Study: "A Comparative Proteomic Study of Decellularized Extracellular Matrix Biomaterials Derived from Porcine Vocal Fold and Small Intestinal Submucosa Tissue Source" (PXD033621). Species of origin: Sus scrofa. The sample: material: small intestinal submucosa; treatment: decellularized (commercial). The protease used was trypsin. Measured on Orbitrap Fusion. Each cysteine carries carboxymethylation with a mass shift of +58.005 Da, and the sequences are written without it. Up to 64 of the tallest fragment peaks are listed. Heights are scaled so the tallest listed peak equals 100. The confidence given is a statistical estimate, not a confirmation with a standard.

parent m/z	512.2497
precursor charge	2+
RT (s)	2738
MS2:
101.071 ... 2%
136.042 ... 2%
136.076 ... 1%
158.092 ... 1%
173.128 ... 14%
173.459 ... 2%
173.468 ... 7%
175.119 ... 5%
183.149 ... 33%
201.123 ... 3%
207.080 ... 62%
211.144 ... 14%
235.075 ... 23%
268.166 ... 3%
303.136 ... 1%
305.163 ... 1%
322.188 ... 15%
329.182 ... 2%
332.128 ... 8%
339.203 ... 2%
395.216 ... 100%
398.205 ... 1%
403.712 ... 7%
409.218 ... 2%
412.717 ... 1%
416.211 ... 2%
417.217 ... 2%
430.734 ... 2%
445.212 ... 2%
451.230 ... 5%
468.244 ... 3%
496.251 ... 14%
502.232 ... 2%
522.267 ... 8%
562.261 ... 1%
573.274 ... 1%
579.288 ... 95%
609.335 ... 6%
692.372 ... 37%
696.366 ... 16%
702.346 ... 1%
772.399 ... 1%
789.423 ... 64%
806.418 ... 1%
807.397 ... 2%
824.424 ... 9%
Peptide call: M(diox)APLGAEFR
Estimated confidence: 90%
Elemental formula: C44H70N12O14S
Theoretical neutral mass: 1022.4855 Da
Error: -0.7 ppm
Explained intensity: 84%
Measured neutral mass: 1022.485 Da
Assignments: 175.119 y1+, 322.188 y2+, 451.230 y3+, 522.267 y4+, 579.288 y5+, 692.372 y6+, 789.423 y7+, 395.216 y7++, 430.734 y8++, 235.075 b2+, 332.128 b3+, 445.212 b4+, 502.232 b5+, 573.274 b6+, 158.092 y1-NH3+, 305.163 y2-NH3+, 562.261 y5-NH3+, 772.399 y7-NH3+, 136.042 a1+, 207.080 a2+, 417.217 a4+, 183.149 int(PL-CO), 211.144 int(PL), 268.166 int(PLG), 339.203 int(APLG), 468.244 int(PLGAE)